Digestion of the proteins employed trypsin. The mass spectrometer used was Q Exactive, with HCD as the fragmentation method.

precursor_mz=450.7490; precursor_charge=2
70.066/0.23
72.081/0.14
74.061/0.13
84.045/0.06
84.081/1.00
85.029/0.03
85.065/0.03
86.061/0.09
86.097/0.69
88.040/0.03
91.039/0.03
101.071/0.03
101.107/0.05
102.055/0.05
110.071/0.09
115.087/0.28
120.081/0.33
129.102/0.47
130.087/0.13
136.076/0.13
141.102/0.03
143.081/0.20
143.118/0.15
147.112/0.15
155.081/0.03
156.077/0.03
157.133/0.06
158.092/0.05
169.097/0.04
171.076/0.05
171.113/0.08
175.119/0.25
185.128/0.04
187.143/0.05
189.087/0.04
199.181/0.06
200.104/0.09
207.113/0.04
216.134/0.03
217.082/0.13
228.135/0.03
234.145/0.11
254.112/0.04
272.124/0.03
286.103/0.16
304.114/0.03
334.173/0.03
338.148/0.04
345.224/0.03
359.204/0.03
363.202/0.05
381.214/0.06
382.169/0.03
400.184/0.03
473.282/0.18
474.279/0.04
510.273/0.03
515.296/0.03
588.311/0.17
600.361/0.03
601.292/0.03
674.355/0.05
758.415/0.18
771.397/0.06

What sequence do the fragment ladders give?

With a charge of 2+, the precursor at m/z 450.7490 amounts to 899.483 Da as a neutral molecule.

y-ion series, C-terminus onward, starting at 19.018 (water plus a proton):
y1 175.119: +156.101 = R
y3 345.224: +170.105 = tentatively A + V, or G + L/I, order unknown
y4 473.282: +128.058 = Q
y5 588.311: +115.029 = D
y7 758.415: +170.104 = tentatively A + V, or G + L/I, order unknown
End of the y ladder to MH+: 142.08 = a gap consistent with A + A

b ladder (N-terminus first), start = proton (1.007):
b2 143.081: +142.074 = a gap consistent with A + A
b3 200.104: +57.023 = G

From b 200.104, y 588.311 and the neutral mass: 113.08 = L/I

Partial sequence: <142.074>GLDQ<170.105>R. Mass does not tell L from I, so L stands for either.

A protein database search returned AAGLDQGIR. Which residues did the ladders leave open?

AA weighs 142.074, for the gap of 142.074.
GI weighs 170.106, for the gap of 170.105.
Whole peptide: calculated 899.482 Da, measured 899.483.

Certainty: 99%
Ions assigned:
* 84.045 = Imm-Q-NH3
* 86.097 = Imm-L/I
* 88.040 = Imm-D
* 101.071 = Imm-Q
* 115.087 = a2+
* 143.081 = b2+
* 158.092 = y1-NH3+
* 175.119 = y1+
* 200.104 = b3+
* 345.224 = y3+
* 473.282 = y4+
* 588.311 = y5+
* 758.415 = y7+